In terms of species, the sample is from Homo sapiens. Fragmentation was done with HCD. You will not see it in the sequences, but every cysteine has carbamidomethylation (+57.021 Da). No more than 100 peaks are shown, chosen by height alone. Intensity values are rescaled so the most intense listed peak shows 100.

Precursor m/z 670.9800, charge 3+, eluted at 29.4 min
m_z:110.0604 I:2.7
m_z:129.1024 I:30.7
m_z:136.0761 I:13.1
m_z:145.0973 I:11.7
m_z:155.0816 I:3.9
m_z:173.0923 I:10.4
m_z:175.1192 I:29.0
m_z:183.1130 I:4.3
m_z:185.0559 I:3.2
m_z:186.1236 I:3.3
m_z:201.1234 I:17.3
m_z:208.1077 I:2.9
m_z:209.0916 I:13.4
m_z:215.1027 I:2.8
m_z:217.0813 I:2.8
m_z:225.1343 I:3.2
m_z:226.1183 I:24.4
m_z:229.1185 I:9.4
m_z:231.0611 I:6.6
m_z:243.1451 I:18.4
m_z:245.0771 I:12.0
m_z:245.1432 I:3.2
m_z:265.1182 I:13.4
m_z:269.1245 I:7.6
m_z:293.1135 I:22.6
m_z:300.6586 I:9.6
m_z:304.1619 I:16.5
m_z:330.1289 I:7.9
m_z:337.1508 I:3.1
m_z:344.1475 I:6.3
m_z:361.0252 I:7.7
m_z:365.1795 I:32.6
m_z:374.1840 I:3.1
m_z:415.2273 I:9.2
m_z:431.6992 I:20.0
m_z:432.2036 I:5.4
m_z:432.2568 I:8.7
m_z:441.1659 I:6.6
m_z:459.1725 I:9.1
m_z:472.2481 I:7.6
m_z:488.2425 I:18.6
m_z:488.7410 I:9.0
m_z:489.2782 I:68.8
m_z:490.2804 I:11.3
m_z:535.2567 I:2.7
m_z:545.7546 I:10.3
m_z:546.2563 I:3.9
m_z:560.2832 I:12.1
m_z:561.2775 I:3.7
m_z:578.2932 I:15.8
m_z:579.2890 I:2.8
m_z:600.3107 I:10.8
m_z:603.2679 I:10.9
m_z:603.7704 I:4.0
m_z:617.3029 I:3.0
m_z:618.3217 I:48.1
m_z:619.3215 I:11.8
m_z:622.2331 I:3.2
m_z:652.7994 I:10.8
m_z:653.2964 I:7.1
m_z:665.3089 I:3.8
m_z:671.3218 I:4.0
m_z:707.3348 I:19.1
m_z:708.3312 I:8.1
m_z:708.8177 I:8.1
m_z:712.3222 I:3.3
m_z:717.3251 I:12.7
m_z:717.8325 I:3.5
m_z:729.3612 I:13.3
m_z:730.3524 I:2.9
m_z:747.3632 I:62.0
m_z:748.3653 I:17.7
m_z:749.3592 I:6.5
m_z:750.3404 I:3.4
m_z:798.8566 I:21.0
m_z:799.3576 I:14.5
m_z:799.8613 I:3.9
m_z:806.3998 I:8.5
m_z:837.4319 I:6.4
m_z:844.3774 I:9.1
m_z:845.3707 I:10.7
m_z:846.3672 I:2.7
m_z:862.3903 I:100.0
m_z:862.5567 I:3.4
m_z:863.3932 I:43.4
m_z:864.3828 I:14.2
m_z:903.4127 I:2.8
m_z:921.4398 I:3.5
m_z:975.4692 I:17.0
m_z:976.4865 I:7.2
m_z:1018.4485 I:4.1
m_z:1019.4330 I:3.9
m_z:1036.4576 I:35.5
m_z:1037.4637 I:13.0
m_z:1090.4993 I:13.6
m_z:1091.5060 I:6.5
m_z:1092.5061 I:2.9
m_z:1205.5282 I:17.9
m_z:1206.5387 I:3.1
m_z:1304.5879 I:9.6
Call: ATNKYEVDDIDEEGKER
ID confidence: near certain, 99%
Modifications: none
Explained intensity: 86%
From protein: SAGA-associated factor 29 (SGF29, Q96ES7)
Protein positions: 186-202
Protein's organism: Homo sapiens
Order not shown by the fragments: A1-T2, N3-K4
Explained peaks:
- y1+, 175.1192
- y2+, 304.1619
- y3+, 432.2568
- y4+, 489.2782
- y4++, 245.1432
- y5+, 618.3217
- y6+, 747.3632
- y6++, 374.1840
- y7+, 862.3903
- y7++, 431.6992
- y8+, 975.4692
- y8++, 488.2425
- y9+, 1090.4993
- y9++, 545.7546
- y10+, 1205.5282
- y10++, 603.2679
- y11+, 1304.5879
- y11++, 652.7994
- y12++, 717.3251
- y13++, 798.8566
- b2+, 173.0923
- b4+, 415.2273
- b5+, 578.2932
- b6+, 707.3348
- b7+, 806.3998
- b8+, 921.4398
- b9+, 1036.4576
- y4-NH3+, 472.2481
- y5-H2O+, 600.3107
- y5-H2O++, 300.6586
- y6-H2O+, 729.3612
- y6-H2O++, 365.1795
- y7-H2O+, 844.3774
- y7-NH3+, 845.3707
- y12-NH3++, 708.8177
- b2-H2O+, 155.0816
- b3-H2O+, 269.1245
- b5-H2O+, 560.2832
- b8-H2O+, 903.4127
- b9-H2O+, 1018.4485
- b9-NH3+, 1019.4330
- a2+, 145.0973
- precursor-NH3+++, 665.3089
- internal GK, 186.1236
- internal EV-CO, 201.1234
- internal VD, 215.1027
- internal DE-CO, 217.0813
- internal EV, 229.1185
- internal DD, 231.0611
- internal NK, 243.1451
- internal DE, 245.0771
- internal YE-CO, 265.1182
- internal YE, 293.1135
- internal VDD, 330.1289
- internal EVD, 344.1475
- internal EVDD, 459.1725
- imm Y, 136.0761
- y7++ iso1, 432.2036
- y8++ iso1, 488.7410
- y4+ iso1, 490.2804
- y9++ iso1, 546.2563
- y10++ iso1, 603.7704
- y5+ iso1, 619.3215
- y11++ iso1, 653.2964
- y12++ iso1, 717.8325
- y6+ iso1, 748.3653
- y13++ iso1, 799.3576
- y13++ iso2, 799.8613
- y7-NH3+ iso1, 846.3672
- y7+ iso1, 863.3932
- b9+ iso1, 1037.4637
- y9+ iso1, 1091.5060
- y9+ iso2, 1092.5061
- y10+ iso1, 1206.5387